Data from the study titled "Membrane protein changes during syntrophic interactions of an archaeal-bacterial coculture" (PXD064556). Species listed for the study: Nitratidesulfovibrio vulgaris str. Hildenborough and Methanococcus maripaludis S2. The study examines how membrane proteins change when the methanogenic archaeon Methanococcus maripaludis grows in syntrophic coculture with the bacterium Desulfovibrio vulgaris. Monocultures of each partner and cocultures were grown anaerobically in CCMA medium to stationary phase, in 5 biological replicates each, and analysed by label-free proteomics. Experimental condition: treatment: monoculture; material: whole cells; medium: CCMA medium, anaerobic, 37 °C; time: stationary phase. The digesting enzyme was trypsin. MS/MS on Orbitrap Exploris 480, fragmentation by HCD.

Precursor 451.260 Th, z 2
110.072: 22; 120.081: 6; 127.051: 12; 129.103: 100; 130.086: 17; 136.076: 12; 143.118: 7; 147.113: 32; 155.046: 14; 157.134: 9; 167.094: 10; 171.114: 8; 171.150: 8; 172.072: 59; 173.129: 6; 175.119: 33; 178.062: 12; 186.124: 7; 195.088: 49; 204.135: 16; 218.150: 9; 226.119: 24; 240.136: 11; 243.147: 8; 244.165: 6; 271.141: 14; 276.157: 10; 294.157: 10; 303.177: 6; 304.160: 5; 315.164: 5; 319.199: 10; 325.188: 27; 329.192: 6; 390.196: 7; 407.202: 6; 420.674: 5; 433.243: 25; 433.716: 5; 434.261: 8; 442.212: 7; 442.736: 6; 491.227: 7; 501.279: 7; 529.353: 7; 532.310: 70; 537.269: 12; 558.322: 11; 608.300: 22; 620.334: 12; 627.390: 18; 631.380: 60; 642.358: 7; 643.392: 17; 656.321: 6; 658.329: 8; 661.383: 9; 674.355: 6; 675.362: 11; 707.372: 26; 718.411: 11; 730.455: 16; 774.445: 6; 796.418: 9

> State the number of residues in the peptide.
It contains 9 residues.

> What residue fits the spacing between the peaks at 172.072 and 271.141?
Spacing 99.069 -> valine (V), residue mass 99.068.

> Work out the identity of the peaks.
{"y1": 147.11, "y2": 218.15, "y3": 319.20, "y4": 433.24, "y5": 532.31, "y6": 631.38, "y7": 730.46, "b2": 172.07, "b3": 271.14, "y1-H2O": 129.10, "y1-NH3": 130.09, "b2-NH3": 155.05, "a3": 243.15}

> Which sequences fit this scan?
GNVVVNTAK
Confidence: 99%
Could also be: none

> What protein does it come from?
Global nitrogen regulator NrpR (nrpR, Q6LZL7, Methanococcus maripaludis), residues 339 to 347.

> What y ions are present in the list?
y1, y2, y3, y4, y5, y6 and y7.